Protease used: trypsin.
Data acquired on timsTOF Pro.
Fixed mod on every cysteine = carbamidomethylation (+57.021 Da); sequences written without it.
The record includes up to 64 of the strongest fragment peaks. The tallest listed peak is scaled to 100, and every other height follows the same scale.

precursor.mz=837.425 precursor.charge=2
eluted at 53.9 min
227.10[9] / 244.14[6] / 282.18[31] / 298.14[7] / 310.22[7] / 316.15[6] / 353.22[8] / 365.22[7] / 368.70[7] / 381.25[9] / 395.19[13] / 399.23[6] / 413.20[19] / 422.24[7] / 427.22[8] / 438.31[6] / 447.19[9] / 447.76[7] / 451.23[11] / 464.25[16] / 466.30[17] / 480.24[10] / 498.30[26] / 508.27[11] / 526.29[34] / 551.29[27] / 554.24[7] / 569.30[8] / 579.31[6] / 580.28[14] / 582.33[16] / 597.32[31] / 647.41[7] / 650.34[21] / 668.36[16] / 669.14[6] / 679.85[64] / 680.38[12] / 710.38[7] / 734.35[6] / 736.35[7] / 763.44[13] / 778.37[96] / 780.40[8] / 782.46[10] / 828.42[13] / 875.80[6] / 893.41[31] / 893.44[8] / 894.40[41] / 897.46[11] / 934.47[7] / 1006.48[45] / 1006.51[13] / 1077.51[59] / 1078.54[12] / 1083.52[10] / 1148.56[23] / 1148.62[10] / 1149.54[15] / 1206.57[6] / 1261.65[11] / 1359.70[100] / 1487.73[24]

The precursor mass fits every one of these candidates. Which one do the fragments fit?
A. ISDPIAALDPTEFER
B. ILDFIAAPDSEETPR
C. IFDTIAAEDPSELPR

The answer is A.

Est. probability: 99%
Annotated peaks: y3 451.23 | y4 580.28 | y6 778.37 | y7 893.41 | y8 1006.48 | y9 1077.51 | y10 1148.56 | y11 1261.65 | y12^2 679.85 | b3 316.15 | b4 413.20 | b5 526.29 | b6 597.32 | b7 668.36 | b3-H2O 298.14 | b4-H2O 395.19 | b5-H2O 508.27 | b6-H2O 579.31 | b7-H2O 650.34 | b8-H2O 763.44 | parent-H2O^2 828.42 | PIA internal 282.18 | LDPT internal 427.22